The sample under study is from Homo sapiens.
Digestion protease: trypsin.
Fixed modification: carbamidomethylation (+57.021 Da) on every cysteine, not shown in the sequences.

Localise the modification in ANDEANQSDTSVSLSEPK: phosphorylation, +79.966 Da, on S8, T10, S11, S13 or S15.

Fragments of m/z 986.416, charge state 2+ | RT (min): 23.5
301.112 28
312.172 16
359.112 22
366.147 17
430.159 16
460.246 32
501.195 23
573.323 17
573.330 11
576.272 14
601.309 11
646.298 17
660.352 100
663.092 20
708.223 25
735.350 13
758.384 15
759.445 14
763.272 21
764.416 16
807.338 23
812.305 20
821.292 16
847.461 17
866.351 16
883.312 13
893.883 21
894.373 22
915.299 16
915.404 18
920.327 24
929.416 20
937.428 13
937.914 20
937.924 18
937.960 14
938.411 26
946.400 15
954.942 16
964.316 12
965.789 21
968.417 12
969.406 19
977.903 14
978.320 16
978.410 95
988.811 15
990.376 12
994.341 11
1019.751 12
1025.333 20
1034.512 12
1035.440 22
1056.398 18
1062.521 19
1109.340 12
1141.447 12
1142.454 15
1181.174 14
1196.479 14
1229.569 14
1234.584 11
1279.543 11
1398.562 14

On the basis of b9+ at 1025.333 and y10+ at 1062.521, the site that fits is S8, not T10. What is seen for b9+ at 1025.333 and y10+ at 1062.521 fits S8 and does not fit S11. y6+ at 660.352, b9+ at 1025.333 and y10+ at 1062.521 can be matched with the modification on S8, but not with it on S13. The modification lies on S8, hence ANDEANQS(+79.97)DTSVSLSEPK.

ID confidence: high, 85%
Close rivals: ANDEANQSDT(+79.97)SVSLSEPK (very low, 10%)
What each peak is, assuming the first: 460.25 y4+ | 573.32 y5+ | 660.35 y6+ | 1062.52 y10+ | 893.88 y16++ | 301.11 b3+ | 430.16 b4+ | 501.20 b5+ | 1025.33 b9+ | 812.31 b8-H3PO4+ | 1109.34 b10-NH3+ | 937.43 parent-H3PO4++ | 977.90 parent-NH3++ | 937.92 parent-H3PO4++ 13C